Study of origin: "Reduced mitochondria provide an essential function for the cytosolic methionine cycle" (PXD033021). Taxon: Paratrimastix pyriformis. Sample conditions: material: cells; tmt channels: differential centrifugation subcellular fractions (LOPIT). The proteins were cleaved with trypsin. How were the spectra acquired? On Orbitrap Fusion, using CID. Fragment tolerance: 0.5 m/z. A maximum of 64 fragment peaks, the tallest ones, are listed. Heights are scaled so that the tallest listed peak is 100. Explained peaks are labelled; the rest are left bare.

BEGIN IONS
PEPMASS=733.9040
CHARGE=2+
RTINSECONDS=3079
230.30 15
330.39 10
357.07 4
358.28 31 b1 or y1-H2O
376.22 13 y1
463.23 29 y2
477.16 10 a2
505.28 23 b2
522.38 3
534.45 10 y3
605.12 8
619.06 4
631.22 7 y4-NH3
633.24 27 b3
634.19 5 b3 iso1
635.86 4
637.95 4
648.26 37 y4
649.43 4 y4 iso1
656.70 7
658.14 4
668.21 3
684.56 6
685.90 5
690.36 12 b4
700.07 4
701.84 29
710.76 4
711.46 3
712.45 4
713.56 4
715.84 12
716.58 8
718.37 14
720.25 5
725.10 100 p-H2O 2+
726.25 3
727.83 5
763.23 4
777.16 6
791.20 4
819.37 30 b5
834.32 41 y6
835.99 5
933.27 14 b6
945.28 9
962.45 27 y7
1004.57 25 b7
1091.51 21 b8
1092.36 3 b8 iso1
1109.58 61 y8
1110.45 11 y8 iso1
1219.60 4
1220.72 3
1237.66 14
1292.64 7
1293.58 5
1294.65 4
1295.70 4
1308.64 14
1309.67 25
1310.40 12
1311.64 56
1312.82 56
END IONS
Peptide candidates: {"(tmt)-QFQGENASK(tmt)": "99%"}
Modified residues: a TMT 6/10/11-plex tag on the N-terminus and a TMT 6/10/11-plex tag on K9
Elemental formula: C58[13C]8H105N15[15N]2O20
Share of listed intensity explained: 57%
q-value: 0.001
Source protein: Carbamate kinase (PAPYR_6208, A0ABQ8UFR7)
Protein positions: 124-132
Observed mass: 1465.793 Da
Order not fixed by the main ion series: none